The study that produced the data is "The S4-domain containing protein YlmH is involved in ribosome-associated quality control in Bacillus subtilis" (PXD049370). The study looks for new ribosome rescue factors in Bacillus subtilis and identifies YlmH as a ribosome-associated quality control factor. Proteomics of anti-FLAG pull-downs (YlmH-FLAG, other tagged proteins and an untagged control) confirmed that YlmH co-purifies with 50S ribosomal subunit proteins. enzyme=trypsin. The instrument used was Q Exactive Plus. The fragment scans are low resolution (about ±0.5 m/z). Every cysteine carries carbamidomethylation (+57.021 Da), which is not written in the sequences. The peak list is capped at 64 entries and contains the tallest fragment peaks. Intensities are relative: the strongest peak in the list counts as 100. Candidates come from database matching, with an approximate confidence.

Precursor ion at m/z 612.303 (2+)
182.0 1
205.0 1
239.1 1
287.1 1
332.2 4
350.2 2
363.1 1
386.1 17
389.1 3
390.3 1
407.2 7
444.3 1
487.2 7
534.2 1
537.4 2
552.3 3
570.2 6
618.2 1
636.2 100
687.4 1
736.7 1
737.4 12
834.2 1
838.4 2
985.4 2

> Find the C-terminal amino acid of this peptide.
Tyrosine (Y).

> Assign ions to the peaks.
m/z 182.0: y1
m/z 239.1: y2
m/z 386.1: y3
m/z 487.2: y4
m/z 636.2: b5
m/z 737.4: b6
m/z 838.4: b7
m/z 985.4: b8
m/z 570.2: y5-H2O

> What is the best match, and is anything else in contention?
FLEFVTTFGY, 99%

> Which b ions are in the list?
b5, b6, b7 and b8.

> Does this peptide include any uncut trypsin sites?
Zero.

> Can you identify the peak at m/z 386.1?
The peak at m/z 386.1 is assigned to y3, which represents the last 3 residues (FGY), charge 1+.